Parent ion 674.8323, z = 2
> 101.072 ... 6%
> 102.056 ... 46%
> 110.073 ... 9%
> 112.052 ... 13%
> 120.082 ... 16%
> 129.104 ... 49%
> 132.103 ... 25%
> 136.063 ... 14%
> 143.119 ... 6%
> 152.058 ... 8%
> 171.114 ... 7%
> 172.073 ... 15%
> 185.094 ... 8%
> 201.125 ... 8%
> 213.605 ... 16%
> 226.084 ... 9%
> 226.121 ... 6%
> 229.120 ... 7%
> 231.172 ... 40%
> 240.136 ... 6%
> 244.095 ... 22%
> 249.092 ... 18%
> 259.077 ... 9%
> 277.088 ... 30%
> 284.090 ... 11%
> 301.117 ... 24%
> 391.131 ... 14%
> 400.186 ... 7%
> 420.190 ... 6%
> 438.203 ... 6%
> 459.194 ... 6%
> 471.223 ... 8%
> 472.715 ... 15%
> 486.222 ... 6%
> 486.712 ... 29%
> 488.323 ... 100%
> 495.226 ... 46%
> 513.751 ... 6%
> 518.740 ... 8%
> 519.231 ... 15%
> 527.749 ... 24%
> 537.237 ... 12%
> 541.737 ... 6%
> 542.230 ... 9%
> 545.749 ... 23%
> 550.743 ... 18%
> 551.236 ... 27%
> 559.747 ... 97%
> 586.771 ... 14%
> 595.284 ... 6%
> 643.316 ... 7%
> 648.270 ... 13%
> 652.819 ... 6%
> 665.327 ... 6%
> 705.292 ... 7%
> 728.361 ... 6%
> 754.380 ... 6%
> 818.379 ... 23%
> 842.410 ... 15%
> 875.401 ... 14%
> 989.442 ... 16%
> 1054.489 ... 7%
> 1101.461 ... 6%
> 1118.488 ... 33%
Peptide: M(ox)ENKEGLGNEVL
Conf.: 0.99
Modifications: oxidation on M1
Mass error: +11.9 ppm
Backbone bonds with an ion: 10 of 11
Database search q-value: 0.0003
Protein match: NBAS subunit of NRZ tethering complex (NBAS, A2RRP1)
Residues: 2210-2221
Neutral mass: 1347.650 Da
Residues whose order the peaks leave open: M1-E2
Ion assignments:
y1	132.103
y2	231.172
b2	277.088
b3	391.131
b4	519.231
b5	648.270
b6	705.292
b7	818.379
b8	875.401
b8^2	438.203
b9	989.442
b9^2	495.226
b10	1118.488
b10^2	559.747
b2-H2O	259.077
b7-CH4SO	754.380
b9-H2O^2	486.222
b9-NH3^2	486.712
b10-CH4SO	1054.489
b10-NH3	1101.461
b10-H2O^2	550.743
b10-NH3^2	551.236
a2	249.092
internal GL-CO	143.119
internal GL	171.114
internal GN	172.073
internal EV-CO	201.125
internal EN-H2O	226.084
internal EV	229.120
internal EN	244.095
internal GNE	301.117
internal GNEV	400.186
imm E	102.056

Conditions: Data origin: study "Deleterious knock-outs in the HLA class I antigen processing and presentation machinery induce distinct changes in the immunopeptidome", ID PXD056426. The sample was prepared from Homo sapiens. The sample: strain: HAP1; material: cultured cells; extract: HLA class I immunopeptides (W6/32 immunoprecipitation). Digestion protocol: none (no protease). Data were collected with HCD fragmentation on Q Exactive HF.